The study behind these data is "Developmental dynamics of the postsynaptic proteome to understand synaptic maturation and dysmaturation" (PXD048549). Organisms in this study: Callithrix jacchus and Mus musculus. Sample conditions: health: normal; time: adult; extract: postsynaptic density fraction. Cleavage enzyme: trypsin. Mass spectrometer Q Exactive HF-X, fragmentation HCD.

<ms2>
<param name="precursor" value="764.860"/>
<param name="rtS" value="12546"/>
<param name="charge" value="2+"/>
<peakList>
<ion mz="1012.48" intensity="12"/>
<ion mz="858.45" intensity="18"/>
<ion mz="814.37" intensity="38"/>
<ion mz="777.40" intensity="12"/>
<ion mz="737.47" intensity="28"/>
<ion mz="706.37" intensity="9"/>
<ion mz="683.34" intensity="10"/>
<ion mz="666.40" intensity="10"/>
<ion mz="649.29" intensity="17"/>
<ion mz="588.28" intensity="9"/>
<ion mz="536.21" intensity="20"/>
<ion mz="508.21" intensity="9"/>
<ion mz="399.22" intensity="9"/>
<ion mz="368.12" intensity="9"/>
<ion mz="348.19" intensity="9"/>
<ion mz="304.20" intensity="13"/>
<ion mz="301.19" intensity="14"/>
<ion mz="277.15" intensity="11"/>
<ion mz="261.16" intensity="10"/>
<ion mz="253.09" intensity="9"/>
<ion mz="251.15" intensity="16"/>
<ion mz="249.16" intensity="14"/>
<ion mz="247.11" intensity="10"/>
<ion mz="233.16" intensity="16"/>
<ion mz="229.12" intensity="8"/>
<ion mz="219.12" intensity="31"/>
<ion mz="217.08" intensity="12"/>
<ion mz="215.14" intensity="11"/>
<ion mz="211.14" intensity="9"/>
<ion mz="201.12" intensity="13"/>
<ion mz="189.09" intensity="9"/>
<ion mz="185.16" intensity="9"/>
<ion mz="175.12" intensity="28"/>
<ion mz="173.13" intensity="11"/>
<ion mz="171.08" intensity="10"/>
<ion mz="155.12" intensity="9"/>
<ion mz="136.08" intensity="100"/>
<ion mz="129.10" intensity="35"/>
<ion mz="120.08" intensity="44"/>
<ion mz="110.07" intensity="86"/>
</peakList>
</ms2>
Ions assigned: y1 +R (175.12) | b2 +LY (277.15) | b3 +A (348.19) | a2 (249.16) | Y immonium (136.08)
Putative IDs: {"LYALDQMIASC(+58.01)SR": "50%", "YAKMEAEREVM(+15.99)R": "5%", "anything else": "45%"}
Measured neutral mass: 1527.705 Da